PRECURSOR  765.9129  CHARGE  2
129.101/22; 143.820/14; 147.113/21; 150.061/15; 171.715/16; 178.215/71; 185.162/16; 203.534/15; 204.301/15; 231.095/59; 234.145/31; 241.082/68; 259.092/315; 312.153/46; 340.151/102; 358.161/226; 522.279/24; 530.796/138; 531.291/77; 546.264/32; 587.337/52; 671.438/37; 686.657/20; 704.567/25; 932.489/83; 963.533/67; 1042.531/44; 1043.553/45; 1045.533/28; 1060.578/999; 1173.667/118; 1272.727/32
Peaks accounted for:
147.113,y1 +K
234.145,y2 +S
963.533,y8
1060.578,y9 +P
530.796,y9++
1173.667,y10 +L
587.337,y10++
1272.727,y11 +V
259.092,b2 +EE
358.161,b3 +V
129.101,y1-H2O
1043.553,y9-NH3
522.279,y9-NH3++
241.082,b2-H2O
340.151,b3-H2O
231.095,a2
546.264,PYER internal
Best candidate: EEVLPYERPALSK, 99%
Modifications: none; Monoisotopic mass: 1529.8090 Da; Precursor mass error: +1.5 ppm; Matched intensity: 82%; Bond coverage: 6 of 12; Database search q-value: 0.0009; Neutral mass: 1529.811 Da; Order taken from the database: Y6-L11

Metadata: The sample was sourced from Pyropia haitanensis. The proteins were cleaved with trypsin. Instrument used: Orbitrap Fusion Lumos. Fragmentation used: HCD.